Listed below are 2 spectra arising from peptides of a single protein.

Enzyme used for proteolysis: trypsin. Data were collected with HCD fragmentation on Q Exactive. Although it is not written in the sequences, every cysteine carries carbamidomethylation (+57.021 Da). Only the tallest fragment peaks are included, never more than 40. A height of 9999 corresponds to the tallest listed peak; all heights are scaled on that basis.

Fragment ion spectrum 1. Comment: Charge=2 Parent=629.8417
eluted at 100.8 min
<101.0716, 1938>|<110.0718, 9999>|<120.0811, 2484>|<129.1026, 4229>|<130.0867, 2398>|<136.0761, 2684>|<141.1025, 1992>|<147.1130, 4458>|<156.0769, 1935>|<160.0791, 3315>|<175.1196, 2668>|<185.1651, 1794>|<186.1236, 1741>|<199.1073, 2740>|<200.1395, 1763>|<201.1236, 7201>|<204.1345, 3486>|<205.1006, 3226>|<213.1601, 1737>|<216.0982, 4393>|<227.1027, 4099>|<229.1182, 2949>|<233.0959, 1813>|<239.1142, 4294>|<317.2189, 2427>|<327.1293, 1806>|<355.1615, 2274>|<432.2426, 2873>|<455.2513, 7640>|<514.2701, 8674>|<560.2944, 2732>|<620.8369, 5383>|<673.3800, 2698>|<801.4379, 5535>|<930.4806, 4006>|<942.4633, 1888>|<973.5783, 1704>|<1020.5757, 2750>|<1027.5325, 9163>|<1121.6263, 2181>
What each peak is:
m/z 147.11: y1 +K
m/z 204.13: y2 +G
m/z 317.22: y3 +L
m/z 432.24: y4 +D
m/z 1020.58: y9
m/z 1121.63: y10 +T
m/z 239.11: b2 +HT
m/z 942.46: b8
m/z 129.10: y1-H2O
m/z 130.09: y1-NH3
m/z 186.12: y2-H2O
m/z 620.84: prec-H2O^2
m/z 101.07: imm. Q
m/z 110.07: imm. H
m/z 136.08: imm. Y
Best hit: HTYLQAIDLGK [firm, 99%]

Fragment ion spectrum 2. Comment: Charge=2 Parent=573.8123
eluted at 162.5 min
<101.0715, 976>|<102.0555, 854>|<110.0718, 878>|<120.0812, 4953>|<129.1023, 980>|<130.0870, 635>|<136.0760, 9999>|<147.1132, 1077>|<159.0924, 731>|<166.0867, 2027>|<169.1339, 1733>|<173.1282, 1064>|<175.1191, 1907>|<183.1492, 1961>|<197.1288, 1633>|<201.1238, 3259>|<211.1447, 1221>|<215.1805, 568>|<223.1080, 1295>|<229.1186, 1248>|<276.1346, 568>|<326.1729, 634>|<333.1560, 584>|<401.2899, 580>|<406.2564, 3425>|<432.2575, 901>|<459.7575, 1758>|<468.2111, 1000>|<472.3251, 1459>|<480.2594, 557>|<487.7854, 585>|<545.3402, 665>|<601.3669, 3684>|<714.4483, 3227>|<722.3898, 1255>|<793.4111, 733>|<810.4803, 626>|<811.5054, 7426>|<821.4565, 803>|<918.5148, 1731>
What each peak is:
m/z 147.11: y1 +K
m/z 480.26: y3 +FW
m/z 722.39: y5 +EL
m/z 821.46: y6 +V
m/z 918.51: y7 +P
m/z 459.76: y7^2
m/z 229.12: b2 +VE
m/z 326.17: b3 +P
m/z 129.10: y1-H2O
m/z 130.09: y1-NH3
m/z 201.12: a2
m/z 102.06: imm. E
m/z 120.08: imm. F
m/z 159.09: imm. W
Best hit: VEPVELFWK [firm, 99%]

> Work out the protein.
Methanethiol oxidase (SELENBP1, A0A8V1ABZ5, Gallus gallus).

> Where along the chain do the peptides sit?
VEPVELFWK (104-112), HTYLQAIDLGK (221-231).

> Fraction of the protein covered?
Together they cover 20 out of 457 residues (4%).